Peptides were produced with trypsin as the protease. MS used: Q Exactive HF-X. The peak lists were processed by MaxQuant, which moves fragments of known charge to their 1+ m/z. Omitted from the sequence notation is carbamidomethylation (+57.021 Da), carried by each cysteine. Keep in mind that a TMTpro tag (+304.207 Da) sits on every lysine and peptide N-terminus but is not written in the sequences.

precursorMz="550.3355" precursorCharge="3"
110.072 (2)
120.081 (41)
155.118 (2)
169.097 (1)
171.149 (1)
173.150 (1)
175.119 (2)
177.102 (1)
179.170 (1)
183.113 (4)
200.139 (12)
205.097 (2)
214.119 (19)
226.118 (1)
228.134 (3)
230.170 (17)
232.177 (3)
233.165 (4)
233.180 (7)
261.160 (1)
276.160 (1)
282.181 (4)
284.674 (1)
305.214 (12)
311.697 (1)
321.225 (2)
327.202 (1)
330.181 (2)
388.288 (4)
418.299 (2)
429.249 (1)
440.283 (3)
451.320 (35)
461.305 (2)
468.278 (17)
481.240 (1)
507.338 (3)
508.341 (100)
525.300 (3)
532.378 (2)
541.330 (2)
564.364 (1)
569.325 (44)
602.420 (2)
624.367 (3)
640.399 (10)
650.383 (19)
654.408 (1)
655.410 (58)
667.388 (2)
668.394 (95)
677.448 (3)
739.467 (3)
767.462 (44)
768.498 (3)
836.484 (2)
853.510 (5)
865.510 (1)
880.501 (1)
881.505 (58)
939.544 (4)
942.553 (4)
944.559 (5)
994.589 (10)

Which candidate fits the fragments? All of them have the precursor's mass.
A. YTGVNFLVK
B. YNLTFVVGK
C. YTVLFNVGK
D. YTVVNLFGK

Option D. The matched b and y ions number 3 for A, 3 for B, 5 for C and 10 for D.

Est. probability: 99%
Fragment assignments:
- 508.341: y2
- 668.394: b3
- 655.410: y3
- 881.505: b5
- 767.462: b4
- 569.325: b2
- 120.081: imm. F
- 451.320: y1
- 214.119: internal VN
- 650.383: b3-H2O
- 468.278: b1
- 305.214: whole tag
- 200.139: internal NL-CO
- 994.589: b6
- 640.399: a3
- 853.510: a5
- 233.165: internal LF-CO
- 440.283: a1
- 768.498: y4
- 739.467: a4
- 228.134: internal NL
- 541.330: a2
- 205.097: internal FG
- 177.102: internal FG-CO
- 261.160: internal LF
- 865.510: y5-NH3
- 327.202: internal VNL